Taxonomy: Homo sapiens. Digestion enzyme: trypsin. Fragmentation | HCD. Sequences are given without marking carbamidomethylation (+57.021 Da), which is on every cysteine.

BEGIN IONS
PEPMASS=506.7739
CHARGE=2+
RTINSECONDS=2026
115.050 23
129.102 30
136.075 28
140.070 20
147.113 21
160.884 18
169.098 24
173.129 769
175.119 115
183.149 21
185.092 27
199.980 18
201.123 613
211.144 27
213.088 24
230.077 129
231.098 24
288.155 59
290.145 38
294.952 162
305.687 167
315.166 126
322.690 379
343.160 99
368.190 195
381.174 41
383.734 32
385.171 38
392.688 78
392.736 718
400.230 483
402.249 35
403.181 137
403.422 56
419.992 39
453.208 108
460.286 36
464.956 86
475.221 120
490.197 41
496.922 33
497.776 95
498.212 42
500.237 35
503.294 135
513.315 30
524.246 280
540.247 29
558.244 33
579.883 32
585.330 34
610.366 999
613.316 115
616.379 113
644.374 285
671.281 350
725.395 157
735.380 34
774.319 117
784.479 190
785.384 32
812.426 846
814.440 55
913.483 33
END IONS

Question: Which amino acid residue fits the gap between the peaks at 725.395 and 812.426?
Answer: Observed difference: 87.031. Matching residue: serine (S). Residue mass: 87.032.

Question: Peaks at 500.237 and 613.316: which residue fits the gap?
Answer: The peaks are 113.079 apart, matching leucine or isoleucine (L/I) with residue mass 113.084.

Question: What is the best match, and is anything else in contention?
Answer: SLSDPIPQR
How sure: 99%
Also possible: none found

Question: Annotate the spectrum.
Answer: a2 173.13, y1 175.12, internal PI-CO 183.15, internal DP-CO 185.09, b2 201.12, internal PI 211.14, internal DP 213.09, b3 288.16, y5++ 305.69, b4-H2O 385.17, y3 400.23, b4 403.18, b5 500.24, y4 513.32, y5 610.37, b6 613.32, y6 725.40, y7 812.43

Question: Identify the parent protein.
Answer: Rho guanine nucleotide exchange factor 17 (ARHGEF17, Q96PE2), residues 733 to 741.

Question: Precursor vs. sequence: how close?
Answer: The error is -1.6 ppm, given a calculated m/z of 506.7747.

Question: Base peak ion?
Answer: Ion y5 is the peak at m/z 610.366: the last 5 residues (PIPQR), charge 1+.

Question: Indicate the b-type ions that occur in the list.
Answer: b2, b3, b4, b5 and b6.